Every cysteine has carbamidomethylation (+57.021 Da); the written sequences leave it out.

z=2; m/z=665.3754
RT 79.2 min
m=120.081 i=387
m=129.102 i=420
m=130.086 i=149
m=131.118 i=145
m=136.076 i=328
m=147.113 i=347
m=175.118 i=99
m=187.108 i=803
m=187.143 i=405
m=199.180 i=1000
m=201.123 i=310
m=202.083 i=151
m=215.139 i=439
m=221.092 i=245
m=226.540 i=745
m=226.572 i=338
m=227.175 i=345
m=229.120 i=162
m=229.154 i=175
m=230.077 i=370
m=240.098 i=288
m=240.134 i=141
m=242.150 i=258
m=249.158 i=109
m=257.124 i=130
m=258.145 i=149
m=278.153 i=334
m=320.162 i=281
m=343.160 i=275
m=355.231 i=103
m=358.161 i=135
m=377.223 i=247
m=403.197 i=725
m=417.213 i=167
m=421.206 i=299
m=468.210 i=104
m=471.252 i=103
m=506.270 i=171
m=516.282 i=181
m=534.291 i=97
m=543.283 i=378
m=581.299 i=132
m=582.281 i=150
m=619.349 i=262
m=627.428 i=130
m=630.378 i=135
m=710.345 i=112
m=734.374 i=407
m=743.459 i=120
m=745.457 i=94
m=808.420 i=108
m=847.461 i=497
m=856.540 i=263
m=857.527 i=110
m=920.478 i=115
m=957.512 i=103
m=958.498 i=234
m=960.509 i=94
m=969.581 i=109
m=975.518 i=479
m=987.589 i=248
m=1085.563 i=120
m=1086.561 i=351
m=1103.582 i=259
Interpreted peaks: 129.102 is y1-H2O+, 130.086 is y1-NH3+, 147.113 is y1+, 199.180 is a2+, 227.175 is b2+, 278.153 is y2+, 355.231 is b3+, 358.161 is int(DLE), 377.223 is y3+, 506.270 is y4+, 543.283 is y9-H2O++, 619.349 is y5+, 734.374 is y6+, 847.461 is y7+, 957.512 is y8-H2O+, 958.498 is y8-NH3+, 975.518 is y8+, 1085.563 is y9-H2O+, 1086.561 is y9-NH3+, 1103.582 is y9+
Candidates, best first:
1. LLQQLDLEVMK (prob. 0.99)
Modified residues: none
Elemental formula: C59H104N14O18S
Explained intensity: 38%
Bond coverage: 9 of 10
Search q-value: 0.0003
Source protein: DNA-directed RNA polymerase subunit beta' (rpoC, A0ABX5QT54)
Protein positions: 470-480
Precursor neutral mass: 1328.736 Da

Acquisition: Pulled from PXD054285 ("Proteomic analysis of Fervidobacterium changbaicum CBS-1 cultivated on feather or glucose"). Species: Fervidobacterium changbaicum. For digestion, trypsin was used. Acquired on Orbitrap Exploris 480.